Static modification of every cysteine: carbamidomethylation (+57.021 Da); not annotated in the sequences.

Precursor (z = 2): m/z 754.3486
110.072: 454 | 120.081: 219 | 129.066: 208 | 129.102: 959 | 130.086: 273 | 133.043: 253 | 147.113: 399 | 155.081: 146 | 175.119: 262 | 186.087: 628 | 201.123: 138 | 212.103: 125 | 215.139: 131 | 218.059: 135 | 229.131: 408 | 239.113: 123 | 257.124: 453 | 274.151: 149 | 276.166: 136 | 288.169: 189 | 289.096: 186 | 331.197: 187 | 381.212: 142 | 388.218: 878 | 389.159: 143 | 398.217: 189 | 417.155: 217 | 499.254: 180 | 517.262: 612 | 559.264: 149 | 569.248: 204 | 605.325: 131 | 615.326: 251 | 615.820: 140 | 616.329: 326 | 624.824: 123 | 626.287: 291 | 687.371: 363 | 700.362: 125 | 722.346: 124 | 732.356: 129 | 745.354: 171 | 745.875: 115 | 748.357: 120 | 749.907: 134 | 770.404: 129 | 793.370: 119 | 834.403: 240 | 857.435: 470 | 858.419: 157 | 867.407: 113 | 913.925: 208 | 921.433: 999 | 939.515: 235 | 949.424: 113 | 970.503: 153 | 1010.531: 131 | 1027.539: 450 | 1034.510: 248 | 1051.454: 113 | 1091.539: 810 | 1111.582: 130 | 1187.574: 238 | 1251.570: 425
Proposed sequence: GAGACGLSM[+15.9949]AVEGPSK
Estimated confidence: 0.99
PTMs: oxidation on M9
Calculated monoisotopic mass: 1506.6807 Da
Backbone bonds with an ion: 13 of 15
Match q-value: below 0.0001
Neutral mass: 1506.683 Da
Stretches of unproven order: G1-A2, P14-S15
Explained peaks:
y1 147.113
y3 331.197
y4 388.218
y5 517.262
y6 616.329
y7 687.371
y8 834.403
y9 921.433
y10 1034.510
y11 1091.539
y12 1251.570
y12 2+ 626.287
b2 129.066
b3 186.087
b4 257.124
b5 417.155
y1-H2O 129.102
y1-NH3 130.086
y5-H2O 499.254
y8-CH4SO 770.404
y9-CH4SO 857.435
y11-CH4SO 1027.539
y12-CH4SO 1187.574
b4-H2O 239.113
b7-H2O 569.248
a4 229.131
a5 389.159
precursor-CH4SO 2+ 722.346
int(GP) 155.081
int(LS) 201.123
int(CG) 218.059
int(GAC) 289.096
Imm-C(cam) 133.043
Probable co-eluting peptide: LFHTAPNIPHYAK (2+), giving y3 381.212, b3 398.217, y5 615.326, y10 1111.582

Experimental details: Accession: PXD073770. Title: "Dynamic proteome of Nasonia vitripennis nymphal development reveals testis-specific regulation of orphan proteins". Taxonomy: Nasonia vitripennis. The peptides come from proteins digested with trypsin. Spectra from Q Exactive HF.